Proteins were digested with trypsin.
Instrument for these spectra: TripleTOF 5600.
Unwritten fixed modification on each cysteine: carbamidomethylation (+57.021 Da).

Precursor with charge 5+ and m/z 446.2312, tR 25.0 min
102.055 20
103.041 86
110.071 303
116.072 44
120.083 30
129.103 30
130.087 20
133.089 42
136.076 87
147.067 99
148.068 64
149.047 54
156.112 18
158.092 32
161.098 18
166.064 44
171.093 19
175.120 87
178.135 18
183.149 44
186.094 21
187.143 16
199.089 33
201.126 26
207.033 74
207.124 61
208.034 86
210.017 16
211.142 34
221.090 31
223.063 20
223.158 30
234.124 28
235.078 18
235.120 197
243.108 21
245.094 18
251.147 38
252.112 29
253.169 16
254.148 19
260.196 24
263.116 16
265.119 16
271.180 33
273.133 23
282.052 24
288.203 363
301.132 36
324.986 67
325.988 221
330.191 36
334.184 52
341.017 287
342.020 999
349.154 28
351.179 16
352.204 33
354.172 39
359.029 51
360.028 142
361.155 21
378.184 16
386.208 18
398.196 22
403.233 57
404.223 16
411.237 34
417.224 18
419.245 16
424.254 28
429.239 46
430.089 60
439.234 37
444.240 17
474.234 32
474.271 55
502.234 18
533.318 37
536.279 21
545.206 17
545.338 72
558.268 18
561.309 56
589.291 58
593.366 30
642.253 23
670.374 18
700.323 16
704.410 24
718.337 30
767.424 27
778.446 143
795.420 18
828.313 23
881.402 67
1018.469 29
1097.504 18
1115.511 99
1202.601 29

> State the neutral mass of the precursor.
2226.120 Da, calculated as (m/z − 1.00728) × 5.

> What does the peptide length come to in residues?
Length: 19 residues.

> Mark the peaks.
ion	m/z
y1	175.120
y2	288.203
y3	403.233
y4	474.271
y5	589.291
y6	718.337
y7	881.402
y8	1018.469
y9	1115.511
y9++	558.268
b2	201.126
y1-NH3	158.092
y2-NH3	271.180
y3-NH3	386.208
y6-H2O	700.323
y9-H2O	1097.504
internal VNH	351.179
internal STLH	439.234
internal HYED	545.206
internal PHYED	642.253
E immonium	102.055
H immonium	110.071
Y immonium	136.076

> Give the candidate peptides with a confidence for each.
* LSTLHPIVNHPHYEDADLR, 0.99

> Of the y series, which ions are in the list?
y1, y2, y3, y4, y5, y6, y7, y8 and y9.